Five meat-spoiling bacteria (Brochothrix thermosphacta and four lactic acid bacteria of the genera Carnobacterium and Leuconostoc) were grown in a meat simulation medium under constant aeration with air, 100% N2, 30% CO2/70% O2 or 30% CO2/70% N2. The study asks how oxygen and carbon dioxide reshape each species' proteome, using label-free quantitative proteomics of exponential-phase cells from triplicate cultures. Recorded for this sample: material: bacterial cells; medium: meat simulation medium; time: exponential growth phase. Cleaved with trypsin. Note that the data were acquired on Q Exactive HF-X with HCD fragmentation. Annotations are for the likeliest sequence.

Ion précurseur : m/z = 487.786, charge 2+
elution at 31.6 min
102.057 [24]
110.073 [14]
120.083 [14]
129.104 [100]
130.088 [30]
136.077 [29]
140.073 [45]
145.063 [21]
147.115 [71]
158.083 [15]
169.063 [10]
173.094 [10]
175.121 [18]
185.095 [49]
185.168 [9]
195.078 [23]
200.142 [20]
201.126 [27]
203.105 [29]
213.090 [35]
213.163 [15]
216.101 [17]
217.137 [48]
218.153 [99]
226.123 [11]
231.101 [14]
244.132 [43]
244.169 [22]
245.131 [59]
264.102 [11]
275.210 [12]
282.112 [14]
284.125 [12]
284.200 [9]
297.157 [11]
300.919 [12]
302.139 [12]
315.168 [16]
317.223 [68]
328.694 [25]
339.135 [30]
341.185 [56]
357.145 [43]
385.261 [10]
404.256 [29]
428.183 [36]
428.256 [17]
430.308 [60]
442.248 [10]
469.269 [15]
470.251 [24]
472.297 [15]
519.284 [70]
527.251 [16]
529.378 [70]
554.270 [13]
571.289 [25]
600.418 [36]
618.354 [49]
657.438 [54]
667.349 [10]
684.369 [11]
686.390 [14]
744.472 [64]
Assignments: 147.115 (y1 +K), 218.153 (y2 +A), 317.223 (y3 +V), 430.308 (y4 +I), 529.378 (y5 +V), 600.418 (y6 +A), 657.438 (y7 +G), 744.472 (y8 +S), 231.101 (b2 +ET), 129.104 (y1-H2O), 130.088 (y1-NH3), 200.142 (y2-H2O), 201.126 (y2-NH3), 213.090 (b2-H2O), 357.145 (b4-H2O), 428.183 (b5-H2O), 527.251 (b6-H2O), 102.057 (a1), 203.105 (a2), 145.063 (internal SG), 185.168 (internal VI-CO), 213.163 (internal VI), 216.101 (internal SGA), 284.200 (internal AVI), 315.168 (internal SGAV)
Likeliest peptide: ETSGAVIVAK (99%)
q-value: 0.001 | Measured neutral mass: 973.557 Da